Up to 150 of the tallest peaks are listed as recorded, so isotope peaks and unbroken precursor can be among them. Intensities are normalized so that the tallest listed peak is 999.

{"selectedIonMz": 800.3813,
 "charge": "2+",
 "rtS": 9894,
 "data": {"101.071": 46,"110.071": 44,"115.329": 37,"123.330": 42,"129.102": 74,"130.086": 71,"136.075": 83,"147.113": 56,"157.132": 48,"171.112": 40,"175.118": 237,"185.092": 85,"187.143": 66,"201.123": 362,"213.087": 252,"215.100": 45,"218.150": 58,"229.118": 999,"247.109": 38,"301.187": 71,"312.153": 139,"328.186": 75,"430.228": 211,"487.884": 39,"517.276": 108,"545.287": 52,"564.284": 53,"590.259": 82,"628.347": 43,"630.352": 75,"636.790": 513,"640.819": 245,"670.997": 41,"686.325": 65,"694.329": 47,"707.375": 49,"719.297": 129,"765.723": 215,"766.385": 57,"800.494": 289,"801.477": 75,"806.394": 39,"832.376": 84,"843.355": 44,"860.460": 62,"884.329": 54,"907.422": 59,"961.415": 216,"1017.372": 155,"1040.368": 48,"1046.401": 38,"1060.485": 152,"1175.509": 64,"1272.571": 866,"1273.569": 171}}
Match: VEVPDVELEC(+57.02)PDAK
ID confidence: 0.99
Modifications: carbamidomethylation on C10
Chemical formula: C68H110N16O26S
Theoretical neutral mass: 1598.7498 Da
Intensity explained: 64%
Backbone bonds with an ion: 11 of 13
Protein: Neuroblast differentiation-associated protein AHNAK (AHNAK, Q09666)
Organism: Homo sapiens
Assignments:
- y1 +K, 147.113
- y2 +A, 218.150
- y4 +PD, 430.228
- y5 +C(+57.02), 590.259
- y6 +E, 719.297
- y7 +L, 832.376
- y8 +E, 961.415
- y9 +V, 1060.485
- y10 +D, 1175.509
- y11 +P, 1272.571
- y11^2, 636.790
- y12^2 +V, 686.325
- b2 +VE, 229.118
- b3 +V, 328.186
- y1-H2O, 129.102
- y1-NH3, 130.086
- a2, 201.123
- int(PD-CO), 185.092
- int(PD), 213.087
- int(DV), 215.100
- int(VPD), 312.153
- y11+i, 1273.569

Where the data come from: The biological source of the sample is Homo sapiens. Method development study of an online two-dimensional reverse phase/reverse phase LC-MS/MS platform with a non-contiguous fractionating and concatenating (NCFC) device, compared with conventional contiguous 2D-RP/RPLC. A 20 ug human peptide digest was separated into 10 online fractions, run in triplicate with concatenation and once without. Recorded for this sample: fraction: 07. The method of fragmentation was HCD.